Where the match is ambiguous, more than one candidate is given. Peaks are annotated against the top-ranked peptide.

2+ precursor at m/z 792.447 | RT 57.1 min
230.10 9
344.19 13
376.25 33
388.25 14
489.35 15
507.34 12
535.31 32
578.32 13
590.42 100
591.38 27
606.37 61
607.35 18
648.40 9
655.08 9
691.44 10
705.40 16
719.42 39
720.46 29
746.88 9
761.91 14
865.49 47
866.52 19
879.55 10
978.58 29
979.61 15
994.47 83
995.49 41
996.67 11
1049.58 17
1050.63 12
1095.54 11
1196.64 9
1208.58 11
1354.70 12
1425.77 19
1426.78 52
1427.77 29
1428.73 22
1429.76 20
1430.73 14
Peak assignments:
376.25	y1
489.35	y2
590.42	y3
705.40	y4
865.49	y5
978.58	y6
1049.58	y7
1196.64	y8
388.25	b2
535.31	b3
606.37	b4
719.42	b5
879.55	b6
994.47	b7
1095.54	b8
1208.58	b9
507.34	a3
578.32	a4
691.44	a5
591.38	y3 M+1
607.35	b4 M+1
866.52	y5 M+1
979.61	y6 M+1
995.49	b7 M+1
1050.63	y7 M+1
Potential peptides: {"(tmt)-GTFAIC(cam)DTLK(tmt)": "99%"}
Monoisotopic mass: 1582.8795 Da
Matched intensity: 72%
Backbone bonds with an ion: 8 of 9
Measured neutral mass: 1582.879 Da
Residues the ladder does not order: G1-T2

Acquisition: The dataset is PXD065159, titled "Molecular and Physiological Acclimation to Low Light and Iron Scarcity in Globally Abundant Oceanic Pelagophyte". The sample was sourced from Pelagomonas calceolata. Cell pellets lysed, proteins reduced, alkylated, trypsin digested, C18 desalted, TMT10plex labelled with pooled reference channels, five sets fractionated by high-pH C18 and analysed on an LTQ Orbitrap Velos. Conditions of this sample: strain: CCMP1756; material: cells; medium: Aquil synthetic seawater; mixed conditions: iron replete, deplete and resupply at high and low light, day and night, plus pooled reference; fraction: 4. The protein sample was treated with trypsin for digestion. Measured on LTQ Orbitrap Velos (CID). Fragment tolerance: 0.5 m/z.